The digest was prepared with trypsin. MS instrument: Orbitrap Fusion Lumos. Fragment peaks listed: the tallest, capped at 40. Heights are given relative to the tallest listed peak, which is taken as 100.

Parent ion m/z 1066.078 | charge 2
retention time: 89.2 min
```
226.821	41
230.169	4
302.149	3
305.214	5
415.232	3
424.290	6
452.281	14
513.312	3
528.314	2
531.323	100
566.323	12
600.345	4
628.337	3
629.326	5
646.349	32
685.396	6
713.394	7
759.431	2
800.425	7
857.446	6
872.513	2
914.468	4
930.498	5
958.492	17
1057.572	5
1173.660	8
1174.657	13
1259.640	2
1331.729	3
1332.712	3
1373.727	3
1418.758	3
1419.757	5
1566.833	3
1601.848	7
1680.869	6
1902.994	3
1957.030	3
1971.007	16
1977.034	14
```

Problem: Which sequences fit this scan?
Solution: (+304.21)-FNFSGTPGFLIN(+0.98)GVSLR (99%)

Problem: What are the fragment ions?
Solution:
internal-PGF	302.149
cleaved tag	305.214
internal-PGFL	415.232
a1	424.290
b1	452.281
y5-H2O	513.312
internal-PGFLI	528.314
y5	531.323
b2	566.323
y6-H2O	628.337
y6-NH3	629.326
y6	646.349
a3	685.396
b3	713.394
y7	759.431
b4	800.425
b5	857.446
y8	872.513
a6	930.498
b6	958.492
precursor-NH3++	1057.572
y11	1173.660
b9	1259.640
y13	1331.729
y14	1418.758
y14 13C	1419.757
b16	1957.030

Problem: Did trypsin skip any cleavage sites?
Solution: No site was missed.

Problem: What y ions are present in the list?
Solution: y5, y6, y7, y8, y11, y13 and y14.

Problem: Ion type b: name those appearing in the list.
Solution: b1, b2, b3, b4, b5, b6, b9 and b16.

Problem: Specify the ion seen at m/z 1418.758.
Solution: Ion y14 is the peak at m/z 1418.758: the last 14 residues (SGTPGFLINGVSLR), charge 1+.